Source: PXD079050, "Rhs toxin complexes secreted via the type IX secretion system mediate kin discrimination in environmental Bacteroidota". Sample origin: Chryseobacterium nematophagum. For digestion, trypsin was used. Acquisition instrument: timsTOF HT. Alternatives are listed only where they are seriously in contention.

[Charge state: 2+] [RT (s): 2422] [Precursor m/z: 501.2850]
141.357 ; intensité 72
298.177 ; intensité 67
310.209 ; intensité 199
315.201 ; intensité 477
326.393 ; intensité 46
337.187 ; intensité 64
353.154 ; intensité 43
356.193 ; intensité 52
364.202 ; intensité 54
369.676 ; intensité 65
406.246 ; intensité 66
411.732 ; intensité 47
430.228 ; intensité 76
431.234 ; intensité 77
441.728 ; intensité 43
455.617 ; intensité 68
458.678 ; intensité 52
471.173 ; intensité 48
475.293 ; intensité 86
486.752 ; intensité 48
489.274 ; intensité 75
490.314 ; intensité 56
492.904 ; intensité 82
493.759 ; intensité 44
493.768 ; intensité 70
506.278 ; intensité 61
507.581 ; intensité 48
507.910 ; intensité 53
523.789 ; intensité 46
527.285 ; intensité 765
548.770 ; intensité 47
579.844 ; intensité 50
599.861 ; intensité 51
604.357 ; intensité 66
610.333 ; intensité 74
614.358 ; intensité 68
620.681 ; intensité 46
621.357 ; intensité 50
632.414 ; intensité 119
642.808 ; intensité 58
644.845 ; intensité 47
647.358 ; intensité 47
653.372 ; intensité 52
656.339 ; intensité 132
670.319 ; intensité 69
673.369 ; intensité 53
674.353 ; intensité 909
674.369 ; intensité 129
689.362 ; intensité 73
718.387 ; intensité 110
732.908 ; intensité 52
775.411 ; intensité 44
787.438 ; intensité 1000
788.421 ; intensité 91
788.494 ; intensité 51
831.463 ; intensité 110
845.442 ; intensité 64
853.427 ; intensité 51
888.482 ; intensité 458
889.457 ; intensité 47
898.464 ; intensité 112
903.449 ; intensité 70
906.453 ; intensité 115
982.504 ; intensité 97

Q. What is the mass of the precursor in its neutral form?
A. Take the m/z, subtract 1.00728, multiply what remains by 2, and you get 1000.555 Da.

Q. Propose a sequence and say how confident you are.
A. LTIFPN(deam)PAK
Confidence: 99%
Also possible: -

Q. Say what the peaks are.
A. {"298.177": "y3-17", "310.209": "b3-18", "315.201": "y3", "430.228": "y4", "475.293": "b4", "527.285": "y5", "674.353": "y6", "787.438": "y7", "888.482": "y8"}

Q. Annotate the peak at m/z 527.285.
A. Ion y5 is the peak at m/z 527.285: the last 5 residues (PNPAK), charge 1+.